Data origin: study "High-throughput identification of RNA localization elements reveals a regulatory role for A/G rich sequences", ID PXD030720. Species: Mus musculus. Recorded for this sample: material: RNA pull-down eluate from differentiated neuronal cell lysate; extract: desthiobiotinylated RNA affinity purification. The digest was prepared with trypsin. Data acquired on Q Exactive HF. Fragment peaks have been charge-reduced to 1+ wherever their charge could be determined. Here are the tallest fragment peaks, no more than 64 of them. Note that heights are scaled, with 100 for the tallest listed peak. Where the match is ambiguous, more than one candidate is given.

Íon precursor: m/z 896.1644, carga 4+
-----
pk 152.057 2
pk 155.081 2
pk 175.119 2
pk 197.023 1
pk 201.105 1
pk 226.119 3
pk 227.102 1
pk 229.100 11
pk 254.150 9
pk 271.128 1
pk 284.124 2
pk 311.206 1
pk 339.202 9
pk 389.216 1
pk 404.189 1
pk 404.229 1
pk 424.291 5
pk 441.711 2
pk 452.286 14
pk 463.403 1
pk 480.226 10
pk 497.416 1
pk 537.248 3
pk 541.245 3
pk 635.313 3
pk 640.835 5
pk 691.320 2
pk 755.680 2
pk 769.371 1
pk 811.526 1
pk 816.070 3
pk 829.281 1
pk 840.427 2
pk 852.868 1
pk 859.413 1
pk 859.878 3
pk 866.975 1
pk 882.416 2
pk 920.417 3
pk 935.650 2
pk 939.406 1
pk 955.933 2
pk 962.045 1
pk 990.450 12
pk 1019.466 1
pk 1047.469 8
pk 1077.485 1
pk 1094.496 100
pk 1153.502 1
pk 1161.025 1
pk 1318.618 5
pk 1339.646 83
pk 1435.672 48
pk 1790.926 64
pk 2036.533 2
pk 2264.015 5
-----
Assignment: GTIPGPPMGPGPAMGPEGAANMGTPMIPDNGAVHNDR
Chance of being right: 90%
Elemental formula: C150H237N45O49S4
Bond coverage: 9 of 36
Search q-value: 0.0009
From protein: Paraspeckle component 1 (Pspc1, Q8R326)
Residues: 430-466
Species: Mus musculus
Measured neutral mass: 3580.628 Da
Labelled peaks: 175.12 = y(1); 404.19 = y(3); 541.25 = y(4); 271.13 = y(4)^2+; 882.42 = y(8); 441.71 = y(8)^2+; 1094.50 = y(10); 1435.67 = y(13); 1019.47 = y(20)^2+; 2264.02 = y(22); 1161.03 = y(23)^2+; 1318.62 = b(15); 254.15 = b(3)-H2O; 226.12 = internal GPA; 284.12 = internal GPE; 480.23 = internal PGPPM; 537.25 = internal PGPPMG